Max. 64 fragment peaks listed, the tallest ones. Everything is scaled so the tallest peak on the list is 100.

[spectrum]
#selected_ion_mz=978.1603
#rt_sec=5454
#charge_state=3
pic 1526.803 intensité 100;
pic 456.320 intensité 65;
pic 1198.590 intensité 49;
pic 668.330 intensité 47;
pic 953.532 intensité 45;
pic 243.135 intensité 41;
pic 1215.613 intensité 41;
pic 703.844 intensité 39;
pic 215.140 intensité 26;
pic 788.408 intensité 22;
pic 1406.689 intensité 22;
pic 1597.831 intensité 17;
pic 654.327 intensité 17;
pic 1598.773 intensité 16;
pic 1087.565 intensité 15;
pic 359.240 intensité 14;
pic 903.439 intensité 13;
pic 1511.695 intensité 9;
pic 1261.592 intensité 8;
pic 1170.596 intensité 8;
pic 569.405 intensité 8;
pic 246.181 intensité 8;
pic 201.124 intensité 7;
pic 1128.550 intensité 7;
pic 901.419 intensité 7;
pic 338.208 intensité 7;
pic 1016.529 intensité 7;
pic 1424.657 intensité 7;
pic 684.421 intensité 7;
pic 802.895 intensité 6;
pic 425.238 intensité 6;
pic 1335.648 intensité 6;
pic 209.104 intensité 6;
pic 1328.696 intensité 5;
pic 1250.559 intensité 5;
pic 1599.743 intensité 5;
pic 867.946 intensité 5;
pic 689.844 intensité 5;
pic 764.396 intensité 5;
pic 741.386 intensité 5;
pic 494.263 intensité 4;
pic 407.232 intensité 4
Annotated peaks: y3 +IAR 359.240 | y6 +QWD 788.408 | y7 +D 903.439 | y8 +I 1016.529 | y9 +A 1087.565 | y11 +GA 1215.613 | y12 +I 1328.696 | y14 +PT 1526.803 | y15 +A 1597.831 | y16²⁺ +H 867.946 | b7 741.386 | b8 +C[+57.0215] 901.419 | b11 +PTV 1198.590 | b12 +H 1335.648 | b12²⁺ 668.330 | b13 +A 1406.689 | b13²⁺ 703.844 | b15²⁺ +PT 802.895 | b22-NH3²⁺ 1128.550 | a11 1170.596 | int(TV) 201.124 | int(HA) 209.104 | int(TI) 215.140
Putative peptide: AGLIDRDC[+57.0215]PTVHAPTIGAAIDQWDIAR (fairly high)
Modified residues: carbamidomethylation on C8
Chemical formula: C127H202N38O40S
Monoisotopic mass: 2931.4661 Da
Mass error: -2.4 ppm
Intensity explained: 64%
From protein: Dihydroxy-acid dehydratase (ilvD, A1B673)
Residues: 343-369
Order not fixed by the main ion series: A1-D7, P9-V11, P14-T15, G17-A18, Q22-D24, I25-R27

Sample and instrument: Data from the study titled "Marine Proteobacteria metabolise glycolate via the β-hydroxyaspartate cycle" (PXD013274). Origin (species): Paracoccus denitrificans PD1222. Recorded for this sample: strain: PD1222; material: cells; time: mid-exponential phase; extract: SDS lysate, tryptic peptides (SP3). Digestion of the proteins employed trypsin. Analysis was carried out on Q Exactive.